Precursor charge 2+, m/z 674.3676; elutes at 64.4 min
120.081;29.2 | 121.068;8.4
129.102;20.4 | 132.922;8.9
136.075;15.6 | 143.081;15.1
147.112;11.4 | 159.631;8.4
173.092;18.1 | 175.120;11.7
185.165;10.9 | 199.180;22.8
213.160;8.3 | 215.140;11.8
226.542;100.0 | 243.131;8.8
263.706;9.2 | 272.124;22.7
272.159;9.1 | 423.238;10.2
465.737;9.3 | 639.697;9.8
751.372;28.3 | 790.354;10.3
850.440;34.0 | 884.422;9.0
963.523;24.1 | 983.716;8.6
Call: AAEILVAEQFTR
Confidence: very high
Next best: -
Mods: none | Elemental formula: C60H98N16O19 | Error: +0.9 ppm | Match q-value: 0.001 | Observed mass: 1346.721 Da
Assigned peaks:
850.440 → y7
120.081 → immonium F
751.372 → y6
963.523 → y8
272.124 → b3
143.081 → b2
175.120 → y1
423.238 → y3

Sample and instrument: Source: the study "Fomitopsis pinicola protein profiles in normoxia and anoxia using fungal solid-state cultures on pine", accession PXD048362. Taxonomy: Fomitopsis pinicola. Digest: trypsin. MS used: Orbitrap Exploris 480.